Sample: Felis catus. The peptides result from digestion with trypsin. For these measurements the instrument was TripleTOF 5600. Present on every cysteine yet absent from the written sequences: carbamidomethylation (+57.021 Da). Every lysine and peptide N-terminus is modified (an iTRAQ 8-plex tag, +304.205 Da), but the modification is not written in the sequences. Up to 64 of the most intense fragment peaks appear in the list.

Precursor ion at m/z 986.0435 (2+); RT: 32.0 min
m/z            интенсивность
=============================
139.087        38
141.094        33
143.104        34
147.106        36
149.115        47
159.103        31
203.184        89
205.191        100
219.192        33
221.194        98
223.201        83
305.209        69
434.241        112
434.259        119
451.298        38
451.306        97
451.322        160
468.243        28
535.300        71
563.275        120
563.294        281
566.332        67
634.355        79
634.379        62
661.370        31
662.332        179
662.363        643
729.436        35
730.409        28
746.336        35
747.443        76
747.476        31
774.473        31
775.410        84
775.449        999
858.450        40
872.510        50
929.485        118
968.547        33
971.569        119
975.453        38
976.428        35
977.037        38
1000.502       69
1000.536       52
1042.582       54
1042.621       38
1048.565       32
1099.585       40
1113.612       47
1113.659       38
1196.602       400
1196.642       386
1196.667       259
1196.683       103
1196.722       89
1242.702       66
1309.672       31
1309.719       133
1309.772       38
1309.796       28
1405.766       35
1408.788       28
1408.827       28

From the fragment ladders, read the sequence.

Precursor neutral mass is 1970.072 Da (m/z 986.0435, charge state 2+).

y-ion ladder, read starting at the C-terminus, from H2O plus a proton (19.018):
y1 451.322: +432.304 = K(+304.21)
y ion 858.450: +407.128 = residues not identified by this step
y ion 929.485: +71.035 = A
y ion 1000.536: +71.051 = A
y ion 1099.585: +99.049 = V
y ion 1196.642: +97.057 = P
y ion 1309.719: +113.077 = L/I
y ion 1408.788: +99.069 = V
Delta mass, final y ion to intact peptide (MH+): 562.29 = tentatively E + E, after taking off the terminal +304.21

b series, read from the N-terminus, beginning at a proton (1.007):
b1 434.259: +433.252 = E with the terminal +304.21
b2 563.294: +129.035 = E
b3 662.363: +99.069 = V
b4 775.449: +113.086 = L/I
b5 872.510: +97.061 = P
b6 971.569: +99.059 = V
b7 1042.621: +71.052 = A
b8 1113.659: +71.038 = A
b9 1242.702: +129.043 = E
b10 1405.766: +163.064 = Y
End of the b ladder to MH+ - H2O: 547.30 = residues not identified by this step

From b 1405.766, y 451.322 and the neutral mass: 115.00 = D

Match = EEVIPVAAEYDK, mass (calc.) = 1970.082 Da. These steps cannot tell L from I.

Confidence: 0.99
Peak annotations: 451.32 y1 | 858.45 y4 | 929.49 y5 | 1000.54 y6 | 1099.59 y7 | 1196.64 y8 | 1309.72 y9 | 1408.79 y10 | 434.26 b1 | 563.29 b2 | 662.36 b3 | 775.45 b4 | 872.51 b5 | 971.57 b6 | 1042.62 b7 | 1113.66 b8 | 1242.70 b9 | 1405.77 b10 | 535.30 a2 | 634.38 a3 | 977.04 p-H2O²⁺ | 468.24 internal-PVAAE